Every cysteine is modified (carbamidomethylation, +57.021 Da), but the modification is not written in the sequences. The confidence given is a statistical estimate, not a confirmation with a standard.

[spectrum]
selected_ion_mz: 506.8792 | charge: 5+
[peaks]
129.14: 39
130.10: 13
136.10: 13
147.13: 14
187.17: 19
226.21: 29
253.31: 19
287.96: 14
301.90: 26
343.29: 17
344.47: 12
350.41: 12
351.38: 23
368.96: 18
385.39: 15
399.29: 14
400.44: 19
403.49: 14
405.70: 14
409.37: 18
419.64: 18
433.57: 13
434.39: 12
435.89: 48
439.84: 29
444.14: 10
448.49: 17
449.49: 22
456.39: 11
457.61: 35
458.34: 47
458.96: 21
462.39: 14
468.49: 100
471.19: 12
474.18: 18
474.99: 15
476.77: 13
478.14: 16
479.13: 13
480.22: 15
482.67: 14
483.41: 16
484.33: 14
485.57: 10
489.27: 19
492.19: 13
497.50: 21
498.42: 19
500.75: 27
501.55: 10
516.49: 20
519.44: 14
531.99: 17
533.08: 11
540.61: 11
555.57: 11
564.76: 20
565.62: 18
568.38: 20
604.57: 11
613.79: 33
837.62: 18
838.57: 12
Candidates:
1) RAHGT[+79.9663]PPPVSPKPPPPPTAPKPVK (confidence 95%)
2) RAHGTPPPVS[+79.9663]PKPPPPPTAPKPVK (confidence 5%)
Formula: C114H185N32O31P
Intensity explained: 29%
Bonds covered: 8 of 23
Observed mass: 2529.360 Da
Matched peaks (best match): 129.14 a1+ or y1-H2O+, 147.13 y1+, 253.31 b5-H3PO4++, 343.29 y3+, 435.89 b12+++ or b13-H3PO4+++, 468.49 b13+++, 471.19 y4+, 497.50 b9++, 568.38 y5+, 604.57 b12-H3PO4++ or y12-H2O++, 613.79 y12++, 837.62 y8+, 838.57 y8+ isotope

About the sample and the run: This one is from Homo sapiens. Sample details: material: fresh frozen brain tissue; clinical group: normal brain. Spectra from Orbitrap Fusion Lumos. Fragment tolerance: 0.5 m/z.